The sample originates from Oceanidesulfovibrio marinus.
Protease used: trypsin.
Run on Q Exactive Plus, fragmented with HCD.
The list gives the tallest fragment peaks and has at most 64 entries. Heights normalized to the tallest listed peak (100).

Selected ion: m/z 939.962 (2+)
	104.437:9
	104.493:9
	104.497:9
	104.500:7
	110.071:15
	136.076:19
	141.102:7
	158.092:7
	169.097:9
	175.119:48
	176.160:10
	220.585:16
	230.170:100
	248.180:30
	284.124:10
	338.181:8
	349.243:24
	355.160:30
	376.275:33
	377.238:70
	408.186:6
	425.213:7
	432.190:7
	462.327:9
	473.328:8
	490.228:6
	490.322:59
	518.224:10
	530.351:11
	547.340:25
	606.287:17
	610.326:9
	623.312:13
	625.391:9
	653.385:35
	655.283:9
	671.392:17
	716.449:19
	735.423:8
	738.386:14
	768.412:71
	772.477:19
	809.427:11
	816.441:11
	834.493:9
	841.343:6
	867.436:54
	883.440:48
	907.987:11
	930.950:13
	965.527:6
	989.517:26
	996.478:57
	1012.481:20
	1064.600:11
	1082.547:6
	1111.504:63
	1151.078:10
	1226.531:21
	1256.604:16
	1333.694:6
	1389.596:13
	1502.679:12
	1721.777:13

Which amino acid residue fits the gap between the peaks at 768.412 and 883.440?
The gap equals 115.028 and corresponds to aspartate (D), which has a residue mass of 115.027.

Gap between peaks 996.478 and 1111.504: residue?
The peaks are 115.026 apart, matching aspartate (D) with residue mass 115.027.

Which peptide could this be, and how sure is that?
[+229.1629]-FLYN[+0.9840]DEPFPTSYR
Confidence: very strong, 99%

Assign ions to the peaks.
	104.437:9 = ?
	104.493:9 = ?
	104.497:9 = ?
	104.500:7 = ?
	110.071:15 = ?
	136.076:19 = immonium Y
	141.102:7 = ?
	158.092:7 = y1-NH3
	169.097:9 = ?
	175.119:48 = y1
	176.160:10 = ?
	220.585:16 = ?
	230.170:100 = cleaved tag
	248.180:30 = ?
	284.124:10 = ?
	338.181:8 = y2
	349.243:24 = a1
	355.160:30 = ?
	376.275:33 = ?
	377.238:70 = b1
	408.186:6 = y3-NH3
	425.213:7 = y3
	432.190:7 = ?
	462.327:9 = a2
	473.328:8 = ?
	490.228:6 = y8-NH3 2+
	490.322:59 = b2
	518.224:10 = ?
	530.351:11 = ?
	547.340:25 = ?
	606.287:17 = y5-NH3
	610.326:9 = ?
	623.312:13 = y5
	625.391:9 = a3
	653.385:35 = b3
	655.283:9 = ?
	671.392:17 = ?
	716.449:19 = ?
	735.423:8 = ?
	738.386:14 = ?
	768.412:71 = b4
	772.477:19 = ?
	809.427:11 = ?
	816.441:11 = ?
	834.493:9 = ?
	841.343:6 = ?
	867.436:54 = y7
	883.440:48 = b5
	907.987:11 = ?
	930.950:13 = prec-H2O 2+
	965.527:6 = ?
	989.517:26 = ?
	996.478:57 = y8
	1012.481:20 = b6
	1064.600:11 = ?
	1082.547:6 = ?
	1111.504:63 = y9
	1151.078:10 = ?
	1226.531:21 = y10
	1256.604:16 = b8
	1333.694:6 = ?
	1389.596:13 = y11
	1502.679:12 = y12
	1721.777:13 = ?

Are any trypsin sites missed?
No missed sites.